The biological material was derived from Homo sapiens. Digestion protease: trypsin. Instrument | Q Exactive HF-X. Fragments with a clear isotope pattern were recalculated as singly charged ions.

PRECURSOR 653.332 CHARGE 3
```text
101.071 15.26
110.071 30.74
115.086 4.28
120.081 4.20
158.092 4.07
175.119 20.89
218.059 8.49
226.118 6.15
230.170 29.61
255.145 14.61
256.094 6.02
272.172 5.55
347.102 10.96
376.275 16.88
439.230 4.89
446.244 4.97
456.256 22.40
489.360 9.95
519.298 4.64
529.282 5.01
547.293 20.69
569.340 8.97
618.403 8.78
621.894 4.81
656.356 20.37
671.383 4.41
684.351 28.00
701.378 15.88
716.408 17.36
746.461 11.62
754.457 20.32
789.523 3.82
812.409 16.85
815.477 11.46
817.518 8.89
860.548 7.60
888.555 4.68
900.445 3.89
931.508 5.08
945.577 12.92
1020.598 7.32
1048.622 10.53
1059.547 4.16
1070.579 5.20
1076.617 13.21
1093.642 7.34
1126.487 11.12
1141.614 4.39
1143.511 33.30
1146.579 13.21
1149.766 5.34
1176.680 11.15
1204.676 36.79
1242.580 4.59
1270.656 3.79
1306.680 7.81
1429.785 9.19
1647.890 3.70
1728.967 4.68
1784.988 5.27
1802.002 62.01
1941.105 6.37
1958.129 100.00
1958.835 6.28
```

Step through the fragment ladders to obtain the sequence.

Precursor m/z 653.332 at 3+ works out to 1956.974 Da neutral mass.

The y-ion series, read from the C-terminus, with a start of 19.018 (water plus a proton):
y1 175.119: +156.101 = R
y2 272.172: +97.053 = P
y4 456.256: +184.084 = a gap that could be P + S
y5 569.340: +113.084 = L/I
y6 716.408: +147.068 = F
y7 815.477: +99.069 = V
y9 1059.547: +244.070 = a gap that could be D + E, or M(+15.99) + P
y10 1146.579: +87.032 = S
Gap from the last y ion to MH+: 811.40 = unidentified residues

b ladder, read from the N-terminal end, beginning with a proton (1.007):
b2 446.244: +445.237 = a gap that could be D + T, or E + S, after taking off the terminal +229.16
b3 547.293: +101.049 = T
b4 684.351: +137.058 = H
b5 812.409: +128.058 = Q
b(n) 1143.511: +331.102 = unidentified residues
b(n) 1242.580: +99.069 = V

The steps fix (445.237 Da)THQS(244.070 Da)VFL(184.084 Da)PR, where a mass stands for residues that they leave open. Read L as L or I.

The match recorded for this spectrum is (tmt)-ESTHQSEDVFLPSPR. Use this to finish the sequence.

(tmt)-ES weighs 445.238, for the gap of 445.237.
ED weighs 244.070, for the gap of 244.070.
PS weighs 184.085, for the gap of 184.084.
The whole peptide comes to 1956.974 Da, against 1956.974 measured.

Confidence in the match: very high
Annotated peaks: 101.071: immonium Q, 110.071: immonium H, 120.081: immonium F, 158.092: y(1)-NH3, 175.119: y(1), 230.170: whole tag, 255.145: y(2)-NH3, 272.172: y(2), 439.230: y(4)-NH3, 446.244: b(2), 456.256: y(4), 519.298: a(3), 529.282: b(3)-H2O, 547.293: b(3), 569.340: y(5), 656.356: a(4), 684.351: b(4), 716.408: y(6), 812.409: b(5), 815.477: y(7), 1059.547: y(9), 1126.487: b(8)-NH3, 1143.511: b(8), 1146.579: y(10), 1242.580: b(9)